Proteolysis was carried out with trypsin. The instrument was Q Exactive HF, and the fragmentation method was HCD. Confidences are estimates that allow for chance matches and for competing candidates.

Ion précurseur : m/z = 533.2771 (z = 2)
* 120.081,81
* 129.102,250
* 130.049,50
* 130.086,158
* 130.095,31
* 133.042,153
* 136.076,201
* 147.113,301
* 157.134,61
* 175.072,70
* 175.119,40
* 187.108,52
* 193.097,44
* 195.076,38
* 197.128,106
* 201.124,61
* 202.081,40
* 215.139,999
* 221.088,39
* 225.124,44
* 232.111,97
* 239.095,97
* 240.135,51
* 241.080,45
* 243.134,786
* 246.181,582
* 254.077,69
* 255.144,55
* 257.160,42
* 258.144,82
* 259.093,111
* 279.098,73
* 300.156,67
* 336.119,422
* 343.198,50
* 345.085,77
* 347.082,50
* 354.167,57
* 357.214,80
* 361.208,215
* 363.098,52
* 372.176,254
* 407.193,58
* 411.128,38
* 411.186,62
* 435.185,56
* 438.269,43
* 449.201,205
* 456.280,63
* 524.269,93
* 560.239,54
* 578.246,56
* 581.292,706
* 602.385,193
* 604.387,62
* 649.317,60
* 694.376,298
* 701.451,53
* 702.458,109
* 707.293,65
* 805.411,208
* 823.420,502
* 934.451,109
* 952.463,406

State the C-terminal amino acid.
K, that is, lysine.

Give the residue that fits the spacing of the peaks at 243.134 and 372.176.
A difference of 129.042 is observed; it matches glutamate (E), residue mass 129.043.

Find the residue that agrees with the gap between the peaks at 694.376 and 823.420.
The match is glutamate (E): gap 129.044, residue mass 129.043.

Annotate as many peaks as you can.
147.113 [y1+ +K] | 246.181 [y2+ +V] | 361.208 [y3+ +D] | 524.269 [y4+ +Y] | 581.292 [y5+ +G] | 694.376 [y6+ +I] | 823.420 [y7+ +E] | 952.463 [y8+ +E] | 243.134 [b2+ +IE] | 372.176 [b3+ +E] | 129.102 [y1-H2O+] | 130.086 [y1-NH3+] | 343.198 [y3-H2O+] | 805.411 [y7-H2O+] | 934.451 [y8-H2O+] | 225.124 [b2-H2O+] | 354.167 [b3-H2O+] | 215.139 [a2+] | 241.080 [int EE-H2O] | 259.093 [int EE] | 279.098 [int YD] | 300.156 [int EIG] | 336.119 [int GYD] | 435.185 [int GYDV] | 449.201 [int IGYD] | 136.076 [immonium Y]

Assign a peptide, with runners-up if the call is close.
IEEIGYDVK
ID confidence: 0.99